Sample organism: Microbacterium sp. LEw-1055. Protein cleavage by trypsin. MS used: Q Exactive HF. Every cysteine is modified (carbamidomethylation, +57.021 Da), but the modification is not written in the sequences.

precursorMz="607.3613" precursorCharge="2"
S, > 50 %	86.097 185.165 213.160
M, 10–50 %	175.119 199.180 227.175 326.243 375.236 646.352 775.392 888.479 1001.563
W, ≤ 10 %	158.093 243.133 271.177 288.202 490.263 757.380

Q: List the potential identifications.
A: VLLIEGVDSLR, very high

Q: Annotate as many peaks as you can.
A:
- imm L/I, 86.097
- y1-NH3+, 158.093
- y1+, 175.119
- a2+, 185.165
- internal LL-CO, 199.180
- b2+, 213.160
- internal LL, 227.175
- internal IE, 243.133
- y2-NH3+, 271.177
- y2+, 288.202
- b3+, 326.243
- y3+, 375.236
- y4+, 490.263
- y6+, 646.352
- y7-H2O+, 757.380
- y7+, 775.392
- y8+, 888.479
- y9+, 1001.563

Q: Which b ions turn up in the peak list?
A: b2 and b3.

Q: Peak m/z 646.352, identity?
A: Ion y6+ is the peak at m/z 646.352: the last 6 residues (GVDSLR), charge 1+.